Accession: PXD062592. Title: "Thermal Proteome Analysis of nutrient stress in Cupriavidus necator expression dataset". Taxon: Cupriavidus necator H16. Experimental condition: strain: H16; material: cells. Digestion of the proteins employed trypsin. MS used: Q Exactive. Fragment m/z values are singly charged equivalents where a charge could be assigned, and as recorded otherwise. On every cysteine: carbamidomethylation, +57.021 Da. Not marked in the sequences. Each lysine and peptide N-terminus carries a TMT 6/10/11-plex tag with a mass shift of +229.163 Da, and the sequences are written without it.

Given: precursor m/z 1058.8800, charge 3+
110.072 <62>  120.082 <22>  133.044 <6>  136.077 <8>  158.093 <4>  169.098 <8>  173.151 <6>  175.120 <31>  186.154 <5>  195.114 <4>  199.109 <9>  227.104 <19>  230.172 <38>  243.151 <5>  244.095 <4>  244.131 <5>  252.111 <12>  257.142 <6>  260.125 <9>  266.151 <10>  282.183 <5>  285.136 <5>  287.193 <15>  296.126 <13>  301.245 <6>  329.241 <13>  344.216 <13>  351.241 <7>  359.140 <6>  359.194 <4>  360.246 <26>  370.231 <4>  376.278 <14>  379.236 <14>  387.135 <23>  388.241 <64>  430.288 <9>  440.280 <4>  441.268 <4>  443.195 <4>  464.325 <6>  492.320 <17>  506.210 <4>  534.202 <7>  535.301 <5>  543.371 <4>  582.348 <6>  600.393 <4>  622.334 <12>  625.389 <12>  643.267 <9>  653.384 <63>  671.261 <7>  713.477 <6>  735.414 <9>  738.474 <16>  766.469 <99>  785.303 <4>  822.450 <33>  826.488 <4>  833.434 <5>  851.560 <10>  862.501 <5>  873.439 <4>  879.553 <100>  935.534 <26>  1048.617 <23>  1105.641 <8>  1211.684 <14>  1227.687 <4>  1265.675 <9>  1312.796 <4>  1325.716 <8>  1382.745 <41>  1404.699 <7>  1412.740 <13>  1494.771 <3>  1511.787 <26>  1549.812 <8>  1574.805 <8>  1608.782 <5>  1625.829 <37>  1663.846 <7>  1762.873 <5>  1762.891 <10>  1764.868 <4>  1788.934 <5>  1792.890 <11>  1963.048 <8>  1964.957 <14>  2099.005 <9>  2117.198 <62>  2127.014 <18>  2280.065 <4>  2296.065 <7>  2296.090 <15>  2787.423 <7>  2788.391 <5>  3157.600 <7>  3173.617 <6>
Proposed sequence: GTPPALLPECFHNEGNYIISLSNFVR, probability 0.99
Elemental formula: C141[13C]4H221N36[15N]O41S
Error: +0.3 ppm
Cleavages seen: 21 of 25
Protein match: Electron transfer flavoprotein-ubiquinone oxidoreductase (fixC, Q0KC07)
Neutral mass: 3173.618 Da
Residues whose order the peaks leave open: P8-E9, N23-V25
Fragment matches:
H immonium	110.072
F immonium	120.082
C(cam) immonium	133.044
Y immonium	136.077
y1-NH3	158.093
internal PA	169.098
y1	175.120
internal PP	195.114
internal TP	199.109
internal PE	227.104
whole tag	230.172
internal NE	244.095
internal HN	252.111
internal FH-CO	257.142
internal PPA	266.151
internal PAL	282.183
internal FH	285.136
b1	287.193
a2	360.246
b2-H2O	370.231
internal PPAL	379.236
internal PEC	387.135
b2	388.241
internal PPALL	492.320
internal PECF	534.202
y4	535.301
b4	582.348
y5	622.334
a5	625.389
b5	653.384
internal PECFH	671.261
y6	735.414
a6	738.474
b6	766.469
internal PECFHN	785.303
y7	822.450
a7	851.560
y15-NH3^2+	873.439
b7	879.553
y8	935.534
y9	1048.617
b9	1105.641
y10	1211.684
b10	1265.675
y11	1325.716
y12	1382.745
b11	1412.740
y13-NH3	1494.771
y13	1511.787
b12	1549.812
y14	1625.829
b13	1663.846
y15	1762.891
b14	1792.890
b17	2127.014
y19	2296.090
y24	2787.423